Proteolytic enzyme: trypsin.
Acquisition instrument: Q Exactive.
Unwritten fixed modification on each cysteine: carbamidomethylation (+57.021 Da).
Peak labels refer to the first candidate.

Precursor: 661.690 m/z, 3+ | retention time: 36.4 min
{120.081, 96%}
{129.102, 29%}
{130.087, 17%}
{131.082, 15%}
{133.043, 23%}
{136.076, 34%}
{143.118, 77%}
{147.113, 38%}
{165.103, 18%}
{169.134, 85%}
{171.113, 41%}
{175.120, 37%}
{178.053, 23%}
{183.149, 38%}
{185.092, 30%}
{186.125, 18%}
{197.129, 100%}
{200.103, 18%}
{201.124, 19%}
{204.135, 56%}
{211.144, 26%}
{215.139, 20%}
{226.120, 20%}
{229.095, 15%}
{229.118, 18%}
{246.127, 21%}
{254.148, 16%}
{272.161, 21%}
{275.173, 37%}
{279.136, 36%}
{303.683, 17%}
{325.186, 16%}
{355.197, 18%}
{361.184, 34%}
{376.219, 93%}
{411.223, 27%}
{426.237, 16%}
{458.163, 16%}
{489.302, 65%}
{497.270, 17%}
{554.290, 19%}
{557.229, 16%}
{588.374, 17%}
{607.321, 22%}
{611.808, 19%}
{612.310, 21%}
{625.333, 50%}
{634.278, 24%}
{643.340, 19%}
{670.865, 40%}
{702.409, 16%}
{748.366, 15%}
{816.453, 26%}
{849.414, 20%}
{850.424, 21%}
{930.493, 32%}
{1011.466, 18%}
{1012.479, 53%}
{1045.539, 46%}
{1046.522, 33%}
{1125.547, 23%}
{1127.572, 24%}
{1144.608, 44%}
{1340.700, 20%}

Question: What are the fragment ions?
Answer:
y1 +K	147.113
y2 +G	204.135
y3 +A	275.173
y4 +T	376.219
y5 +I	489.302
y6 +V	588.374
y7 +N	702.409
y8 +N	816.453
y9 +N	930.493
y10 +D	1045.539
y11 +V	1144.608
y13 +PV	1340.700
y13++	670.865
b2 +GL	171.113
b3 +T	272.161
b8	643.340
y1-H2O	129.102
y1-NH3	130.087
y2-H2O	186.125
y11-NH3	1127.572
b3-H2O	254.148
b4-H2O	355.197
b5-H2O	426.237
b6-H2O	497.270
b7-H2O	554.290
b8-H2O	625.333
a2	143.118
int PV-CO	169.134
int PV	197.129
int AAG	200.103
int LT	215.139
int GAP	226.120
int NN	229.095
int GAPV	325.186
int PVVD	411.223
int DNNN	458.163

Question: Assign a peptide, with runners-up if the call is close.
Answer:
  GLTTAAGAPVVDNNNVITAGK 0.99

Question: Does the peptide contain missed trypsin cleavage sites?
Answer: Zero.